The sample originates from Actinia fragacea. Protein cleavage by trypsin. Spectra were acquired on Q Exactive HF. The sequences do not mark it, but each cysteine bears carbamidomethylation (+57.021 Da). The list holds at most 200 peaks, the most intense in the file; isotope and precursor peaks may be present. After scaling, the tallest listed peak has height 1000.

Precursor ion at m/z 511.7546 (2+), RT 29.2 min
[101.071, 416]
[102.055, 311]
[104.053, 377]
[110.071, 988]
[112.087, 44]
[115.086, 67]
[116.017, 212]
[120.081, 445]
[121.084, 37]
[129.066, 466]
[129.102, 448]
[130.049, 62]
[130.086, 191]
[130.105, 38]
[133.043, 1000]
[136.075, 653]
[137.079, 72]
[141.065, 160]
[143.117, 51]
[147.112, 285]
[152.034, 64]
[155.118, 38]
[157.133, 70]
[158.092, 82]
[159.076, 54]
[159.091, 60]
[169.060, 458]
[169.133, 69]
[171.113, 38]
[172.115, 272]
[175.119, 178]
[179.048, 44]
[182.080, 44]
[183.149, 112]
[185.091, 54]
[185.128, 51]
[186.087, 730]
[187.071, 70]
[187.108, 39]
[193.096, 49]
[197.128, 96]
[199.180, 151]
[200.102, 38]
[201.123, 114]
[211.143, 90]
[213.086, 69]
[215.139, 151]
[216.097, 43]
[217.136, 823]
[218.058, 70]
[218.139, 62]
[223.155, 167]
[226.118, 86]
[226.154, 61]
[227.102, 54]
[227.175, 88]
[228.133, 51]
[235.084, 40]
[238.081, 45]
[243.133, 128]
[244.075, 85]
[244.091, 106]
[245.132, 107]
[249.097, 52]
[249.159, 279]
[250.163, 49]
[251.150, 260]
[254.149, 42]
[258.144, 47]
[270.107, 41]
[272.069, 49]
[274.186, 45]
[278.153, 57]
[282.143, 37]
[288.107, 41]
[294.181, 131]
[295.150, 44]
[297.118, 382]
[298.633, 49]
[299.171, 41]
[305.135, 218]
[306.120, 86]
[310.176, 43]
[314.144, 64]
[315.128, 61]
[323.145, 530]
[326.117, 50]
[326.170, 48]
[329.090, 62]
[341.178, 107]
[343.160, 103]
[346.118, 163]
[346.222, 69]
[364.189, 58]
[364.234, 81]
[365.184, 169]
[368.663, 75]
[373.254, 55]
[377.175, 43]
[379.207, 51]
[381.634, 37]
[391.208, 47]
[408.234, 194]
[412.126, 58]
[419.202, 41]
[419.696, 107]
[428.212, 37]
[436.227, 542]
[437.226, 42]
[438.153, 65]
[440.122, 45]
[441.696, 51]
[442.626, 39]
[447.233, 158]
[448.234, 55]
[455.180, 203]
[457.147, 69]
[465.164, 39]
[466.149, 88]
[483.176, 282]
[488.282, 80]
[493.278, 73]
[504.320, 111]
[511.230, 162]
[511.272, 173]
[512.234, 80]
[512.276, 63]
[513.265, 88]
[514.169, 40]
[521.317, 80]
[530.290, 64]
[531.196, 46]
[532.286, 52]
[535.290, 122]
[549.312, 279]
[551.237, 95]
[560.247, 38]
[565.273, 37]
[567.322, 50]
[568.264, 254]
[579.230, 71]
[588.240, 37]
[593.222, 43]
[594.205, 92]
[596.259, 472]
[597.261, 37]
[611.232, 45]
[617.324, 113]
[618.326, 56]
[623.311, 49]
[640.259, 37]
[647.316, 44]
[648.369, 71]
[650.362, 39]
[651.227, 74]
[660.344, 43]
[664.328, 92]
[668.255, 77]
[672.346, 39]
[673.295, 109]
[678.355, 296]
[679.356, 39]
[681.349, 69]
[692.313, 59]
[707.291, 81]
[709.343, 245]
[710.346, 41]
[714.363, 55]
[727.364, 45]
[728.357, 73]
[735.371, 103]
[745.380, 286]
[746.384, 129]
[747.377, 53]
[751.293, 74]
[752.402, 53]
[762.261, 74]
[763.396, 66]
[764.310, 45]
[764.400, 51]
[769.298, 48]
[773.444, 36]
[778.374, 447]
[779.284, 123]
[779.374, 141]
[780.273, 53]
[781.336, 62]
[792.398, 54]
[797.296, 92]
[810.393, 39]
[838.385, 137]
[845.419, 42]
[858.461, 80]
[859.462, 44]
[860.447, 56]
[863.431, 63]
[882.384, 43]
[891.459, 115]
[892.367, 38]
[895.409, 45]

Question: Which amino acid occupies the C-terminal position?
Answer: Lysine, symbol K.

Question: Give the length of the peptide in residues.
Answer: Its length is 9 residues.

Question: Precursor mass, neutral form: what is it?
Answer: Using (m/z − 1.00728) × 2, the mass is 1021.495 Da.

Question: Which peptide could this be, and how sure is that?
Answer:
#1 MINEVASMK (99%)

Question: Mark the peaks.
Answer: 102.055 immonium E | 104.053 immonium M | 129.102 y1-18 | 130.086 y1-17 | 130.105 y1-18+i | 147.112 y1 | 217.136 a2 | 218.139 a2+i | 245.132 b2 | 278.153 y2 | 365.184 y3 | 436.227 y4 | 437.226 y4+i | 535.290 y5 | 664.328 y6 | 778.374 y7 | 779.374 y7+i | 891.459 y8

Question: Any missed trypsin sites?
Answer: Missed sites: 0.

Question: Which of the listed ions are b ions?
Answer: b2.

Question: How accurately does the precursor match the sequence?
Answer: The theoretical m/z is 511.7541, which gives an error of +1.0 ppm.